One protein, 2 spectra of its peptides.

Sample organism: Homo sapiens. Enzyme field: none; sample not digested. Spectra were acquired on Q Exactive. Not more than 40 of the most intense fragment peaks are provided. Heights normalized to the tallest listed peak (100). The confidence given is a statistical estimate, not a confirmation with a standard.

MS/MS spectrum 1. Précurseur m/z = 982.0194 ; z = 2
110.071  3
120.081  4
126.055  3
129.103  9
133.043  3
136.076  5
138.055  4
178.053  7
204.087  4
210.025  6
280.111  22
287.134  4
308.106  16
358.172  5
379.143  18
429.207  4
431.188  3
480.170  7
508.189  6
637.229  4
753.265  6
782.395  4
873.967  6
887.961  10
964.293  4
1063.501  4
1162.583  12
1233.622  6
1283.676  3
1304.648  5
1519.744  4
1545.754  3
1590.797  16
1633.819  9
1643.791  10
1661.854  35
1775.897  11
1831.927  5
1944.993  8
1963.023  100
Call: C[+57.0215]FAEEGKKLVAASQAALGL
Est. probability: 0.99
Competing matches: none close
What each peak is: immonium F 120.081, a1 133.043, a2 280.111, int ASQ 287.134, b2 308.106, int AASQ 358.172, b3 379.143, b4 508.189, b5 637.229, b17++ 887.961, b10 1162.583, b11 1233.622, b12 1304.648, b14 1519.744, b15 1590.797, b16-H2O 1643.791, b16 1661.854, b18 1831.927, precursor 1963.023

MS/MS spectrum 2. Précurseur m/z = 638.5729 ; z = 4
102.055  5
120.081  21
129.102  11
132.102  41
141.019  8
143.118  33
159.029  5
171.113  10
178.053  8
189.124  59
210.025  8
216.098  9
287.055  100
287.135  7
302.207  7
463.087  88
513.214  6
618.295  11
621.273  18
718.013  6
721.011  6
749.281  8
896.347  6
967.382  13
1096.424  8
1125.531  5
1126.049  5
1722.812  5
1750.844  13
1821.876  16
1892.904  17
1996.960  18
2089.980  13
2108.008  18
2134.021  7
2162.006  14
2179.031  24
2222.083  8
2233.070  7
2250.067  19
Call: DDKETC[+57.0215]FAEEGKKLVAASQAALGL
Est. probability: 0.99
Competing matches: none close
What each peak is: immonium E 102.055, immonium F 120.081, y1 132.102, y2-H2O 171.113, y2 189.124, int SQ 216.098, int ASQ 287.135, y3 302.207, b6 749.281, b7 896.347, b8 967.382, b9 1096.424, b21++ 1125.531, b15 1750.844, b16 1821.876, b17 1892.904, b19-H2O 2089.980, b19 2108.008, b20-NH3 2162.006, b20 2179.031, a21 2222.083, b21-NH3 2233.070, b21 2250.067

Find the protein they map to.
Albumin (ALB, P02768).

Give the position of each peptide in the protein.
DDKETCFAEEGKKLVAASQAALGL (586-609), CFAEEGKKLVAASQAALGL (591-609).

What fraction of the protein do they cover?
The peptides cover 24 of the 609 residues, i.e. 4%.